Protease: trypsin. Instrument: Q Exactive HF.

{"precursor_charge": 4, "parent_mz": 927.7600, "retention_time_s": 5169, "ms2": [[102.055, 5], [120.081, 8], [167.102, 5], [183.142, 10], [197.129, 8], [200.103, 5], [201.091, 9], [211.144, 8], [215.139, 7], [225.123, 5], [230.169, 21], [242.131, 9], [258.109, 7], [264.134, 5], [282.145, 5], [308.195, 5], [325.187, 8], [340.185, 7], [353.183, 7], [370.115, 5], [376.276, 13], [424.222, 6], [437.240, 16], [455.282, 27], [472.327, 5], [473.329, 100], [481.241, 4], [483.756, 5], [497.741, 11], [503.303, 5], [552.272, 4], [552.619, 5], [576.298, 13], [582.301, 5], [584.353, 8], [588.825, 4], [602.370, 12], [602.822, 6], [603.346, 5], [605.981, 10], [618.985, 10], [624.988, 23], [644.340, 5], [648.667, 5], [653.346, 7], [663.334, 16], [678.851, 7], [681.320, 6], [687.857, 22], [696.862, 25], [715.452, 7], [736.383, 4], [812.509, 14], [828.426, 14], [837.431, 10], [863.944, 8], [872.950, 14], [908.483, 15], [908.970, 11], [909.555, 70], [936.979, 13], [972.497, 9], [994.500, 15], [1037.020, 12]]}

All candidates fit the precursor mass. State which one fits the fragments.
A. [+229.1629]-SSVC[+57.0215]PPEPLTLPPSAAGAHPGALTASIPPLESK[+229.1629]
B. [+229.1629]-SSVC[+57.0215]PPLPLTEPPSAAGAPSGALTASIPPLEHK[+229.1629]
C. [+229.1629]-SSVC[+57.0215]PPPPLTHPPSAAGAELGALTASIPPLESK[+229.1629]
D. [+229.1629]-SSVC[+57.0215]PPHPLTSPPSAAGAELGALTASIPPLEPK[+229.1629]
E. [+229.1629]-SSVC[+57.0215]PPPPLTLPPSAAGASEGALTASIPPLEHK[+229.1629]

[+229.1629]-SSVC[+57.0215]PPHPLTSPPSAAGAELGALTASIPPLEPK[+229.1629], choice D.

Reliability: 0.99
Peak annotations: y2 = 473.33, y6 = 909.56, y6^2 = 455.28, b11^2 = 696.86, b11-18^2 = 687.86, cleaved tag = 230.17, internal-PPLE = 437.24, b4 = 663.33, b7 = 994.50, b14-18^2 = 828.43, b15^2 = 872.95, y5 = 812.51, y1 = 376.28, b17^2 = 936.98, y3 = 602.37, b19^2 = 1037.02, b14^2 = 837.43, b18^2 = 972.50, internal-PL = 211.14, b15-18^2 = 863.94, internal-LT-18 = 197.13, internal-LT = 215.14, internal-PLE = 340.19, internal-PPSA = 353.18, internal-GAE = 258.11, y4 = 715.45, b10^2 = 653.35, b9^2 = 602.82, internal-PPSAA = 424.22, internal-IPP = 308.20, b3 = 503.30, internal-SPP-18 = 264.13, Imm-E = 102.06, internal-SPP = 282.15, b10-18^2 = 644.34, internal-AAG = 200.10, b12-18^2 = 736.38, internal-PPSAAG = 481.24